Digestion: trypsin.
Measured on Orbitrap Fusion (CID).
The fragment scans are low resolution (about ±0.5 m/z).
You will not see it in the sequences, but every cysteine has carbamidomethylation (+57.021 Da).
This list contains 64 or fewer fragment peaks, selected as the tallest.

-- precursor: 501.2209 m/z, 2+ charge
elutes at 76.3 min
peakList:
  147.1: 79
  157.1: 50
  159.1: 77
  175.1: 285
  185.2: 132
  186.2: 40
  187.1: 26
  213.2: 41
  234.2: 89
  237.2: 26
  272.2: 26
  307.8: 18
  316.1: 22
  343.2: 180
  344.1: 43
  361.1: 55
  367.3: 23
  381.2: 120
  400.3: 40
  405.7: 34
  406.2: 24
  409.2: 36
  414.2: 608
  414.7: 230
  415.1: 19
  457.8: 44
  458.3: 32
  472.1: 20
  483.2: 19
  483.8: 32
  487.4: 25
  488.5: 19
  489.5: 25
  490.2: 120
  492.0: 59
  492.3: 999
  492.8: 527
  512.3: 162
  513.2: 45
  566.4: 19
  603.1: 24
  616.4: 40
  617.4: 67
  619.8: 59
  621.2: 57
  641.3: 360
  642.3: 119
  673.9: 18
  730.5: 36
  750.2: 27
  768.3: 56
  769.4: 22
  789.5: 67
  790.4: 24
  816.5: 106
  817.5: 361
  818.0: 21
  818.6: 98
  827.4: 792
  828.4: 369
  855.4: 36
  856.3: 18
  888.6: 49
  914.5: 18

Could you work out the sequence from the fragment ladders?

Precursor m/z = 501.2209, charge = 2+, neutral mass = 1000.427 Da.

Take water plus a proton (19.018) as the start and read the y series from the C-terminus:
y2 234.2: +215.2 = a mass that would fit K/Q + S, or N + T
y3 381.2: +147.0 = F
y4 512.3: +131.1 = M
y5 641.3: +129.0 = E
y6 827.4: +186.1 = W
How far from the last y ion to MH+? 174.0 = a gap consistent with S + S

b series | from N-terminus | start H+ (1.007):
b2 175.1: +174.1 = a gap consistent with S + S
b3 361.1: +186.0 = W
b4 490.2: +129.1 = E
b5 621.2: +131.0 = M
b6 768.3: +147.1 = F
b7 855.4: +87.1 = S
Mass difference, last b ion to MH+ minus H2O: 128.0 = K/Q

Combined: {174.1}WEMFS(K/Q). These steps give only the mass of each gap.

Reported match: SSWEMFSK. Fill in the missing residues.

The gap of 174.1 is SS, calculated 174.064.
Whole peptide: calculated 1000.432 Da, measured 1000.427.

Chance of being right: 99%
Fragment annotation:
157.1 → b2-H2O
159.1 → immonium W
175.1 → b2
234.2 → y2
343.2 → b3-H2O
361.1 → b3
381.2 → y3
414.2 → y6^2
457.8 → y7^2
490.2 → b4
492.3 → p-H2O^2
512.3 → y4
513.2 → y4 13C
621.2 → b5
641.3 → y5
642.3 → y5 13C
750.2 → b6-H2O
768.3 → b6
769.4 → b6 13C
827.4 → y6
828.4 → y6 13C
855.4 → b7
856.3 → b7 13C